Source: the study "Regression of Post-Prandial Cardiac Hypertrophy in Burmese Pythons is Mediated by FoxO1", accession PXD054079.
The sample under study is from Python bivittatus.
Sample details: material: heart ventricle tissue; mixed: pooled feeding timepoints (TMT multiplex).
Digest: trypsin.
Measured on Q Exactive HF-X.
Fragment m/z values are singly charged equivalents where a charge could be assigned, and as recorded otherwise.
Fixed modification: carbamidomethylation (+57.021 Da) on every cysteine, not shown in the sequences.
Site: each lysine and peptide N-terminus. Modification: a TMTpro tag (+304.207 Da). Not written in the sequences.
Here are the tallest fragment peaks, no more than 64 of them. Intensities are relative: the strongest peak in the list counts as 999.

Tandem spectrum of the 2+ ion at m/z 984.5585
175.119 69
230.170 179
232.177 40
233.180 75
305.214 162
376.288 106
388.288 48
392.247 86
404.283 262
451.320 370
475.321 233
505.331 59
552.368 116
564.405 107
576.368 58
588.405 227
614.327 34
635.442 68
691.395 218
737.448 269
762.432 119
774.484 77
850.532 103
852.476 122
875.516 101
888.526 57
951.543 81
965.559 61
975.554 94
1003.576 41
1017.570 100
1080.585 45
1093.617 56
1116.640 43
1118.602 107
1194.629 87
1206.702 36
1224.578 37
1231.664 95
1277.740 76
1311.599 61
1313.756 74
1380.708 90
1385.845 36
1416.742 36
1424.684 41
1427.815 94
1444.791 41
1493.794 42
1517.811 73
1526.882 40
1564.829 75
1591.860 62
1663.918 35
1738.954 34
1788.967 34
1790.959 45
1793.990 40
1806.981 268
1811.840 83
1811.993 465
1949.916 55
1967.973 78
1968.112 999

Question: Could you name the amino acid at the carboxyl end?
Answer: That is lysine (K).

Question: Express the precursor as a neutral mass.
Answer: (m/z − 1.00728) × 2 = 1967.102 Da.

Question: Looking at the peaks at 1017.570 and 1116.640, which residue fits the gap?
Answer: The gap comes to 99.070. The residue that fits is valine (V), residue mass 99.068.

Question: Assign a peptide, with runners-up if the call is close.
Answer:
- VALWNEVDGQTK, probability 99%

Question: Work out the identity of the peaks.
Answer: 451.320 [y1 +K], 552.368 [y2 +T], 737.448 [y4 +GQ], 852.476 [y5 +D], 951.543 [y6 +V], 1080.585 [y7 +E], 1194.629 [y8 +N], 1380.708 [y9 +W], 1493.794 [y10 +L], 1564.829 [y11 +A], 404.283 [b1 +V], 475.321 [b2 +A], 588.405 [b3 +L], 774.484 [b4 +W], 888.526 [b5 +N], 1017.570 [b6 +E], 1116.640 [b7 +V], 1231.664 [b8 +D], 1416.742 [b10 +GQ], 376.288 [a1], 975.554 [parent-H2O 2+], 1968.112 [parent], 305.214 [cleaved tag]

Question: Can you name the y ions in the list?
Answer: y1, y2, y4, y5, y6, y7, y8, y9, y10 and y11.

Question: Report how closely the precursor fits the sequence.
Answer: The m/z should be 984.5559 in theory, so the error is +2.6 ppm.

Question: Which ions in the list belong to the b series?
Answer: b1, b2, b3, b4, b5, b6, b7, b8 and b10.